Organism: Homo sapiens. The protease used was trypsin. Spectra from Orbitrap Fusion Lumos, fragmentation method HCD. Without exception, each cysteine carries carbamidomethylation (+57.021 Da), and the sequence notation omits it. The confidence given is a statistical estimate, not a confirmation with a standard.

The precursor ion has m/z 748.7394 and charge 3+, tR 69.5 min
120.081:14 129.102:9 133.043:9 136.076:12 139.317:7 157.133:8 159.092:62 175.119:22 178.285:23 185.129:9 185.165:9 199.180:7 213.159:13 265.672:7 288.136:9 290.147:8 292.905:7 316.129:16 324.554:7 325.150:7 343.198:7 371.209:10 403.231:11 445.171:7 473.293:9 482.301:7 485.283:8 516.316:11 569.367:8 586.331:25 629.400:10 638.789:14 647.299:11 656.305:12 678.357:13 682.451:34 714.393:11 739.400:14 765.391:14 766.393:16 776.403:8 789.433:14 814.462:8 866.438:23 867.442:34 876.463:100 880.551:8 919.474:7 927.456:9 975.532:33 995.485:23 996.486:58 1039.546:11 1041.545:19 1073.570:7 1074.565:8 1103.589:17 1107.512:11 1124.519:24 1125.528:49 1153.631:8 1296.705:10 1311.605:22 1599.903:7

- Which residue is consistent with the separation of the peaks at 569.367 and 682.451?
  Peak-to-peak difference 113.084; matches leucine or isoleucine (L/I), residue mass 113.084.

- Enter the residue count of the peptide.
  The peptide is 19 residues long.

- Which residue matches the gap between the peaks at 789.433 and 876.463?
  A difference of 87.030 is observed; it matches serine (S), residue mass 87.032.

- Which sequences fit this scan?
  1. VLIKDIPTTCQVSCLEVLR [99%]

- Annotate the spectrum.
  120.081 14 ?
129.102 9 ?
133.043 9 imm(C(cam))
136.076 12 ?
139.317 7 ?
157.133 8 ?
159.092 62 ?
175.119 22 y1
178.285 23 ?
185.129 9 ?
185.165 9 a2
199.180 7 ?
213.159 13 b2
265.672 7 ?
288.136 9 ?
290.147 8 ?
292.905 7 ?
316.129 16 ?
324.554 7 ?
325.150 7 ?
343.198 7 ?
371.209 10 ?
403.231 11 ?
445.171 7 ?
473.293 9 ?
482.301 7 b9-H2O²⁺
485.283 8 ?
516.316 11 y4
569.367 8 b5
586.331 25 ?
629.400 10 y5
638.789 14 ?
647.299 11 ?
656.305 12 ?
678.357 13 ?
682.451 34 b6
714.393 11 ?
739.400 14 ?
765.391 14 ?
766.393 16 ?
776.403 8 ?
789.433 14 y6
814.462 8 ?
866.438 23 ?
867.442 34 ?
876.463 100 y7
880.551 8 b8
919.474 7 ?
927.456 9 ?
975.532 33 y8
995.485 23 ?
996.486 58 ?
1039.546 11 ?
1041.545 19 ?
1073.570 7 ?
1074.565 8 ?
1103.589 17 y9
1107.512 11 ?
1124.519 24 ?
1125.528 49 ?
1153.631 8 ?
1296.705 10 ?
1311.605 22 ?
1599.903 7 ?

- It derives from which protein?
  Chaperone Ric-8B (RIC8B, Q9NVN3), residues 53 to 71.

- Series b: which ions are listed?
  b2, b5, b6 and b8.

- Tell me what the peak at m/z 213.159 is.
  mz=213.159; ion=b2; description=the first 2 residues (VL), charge 1+

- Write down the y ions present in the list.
  y1, y4, y5, y6, y7, y8 and y9.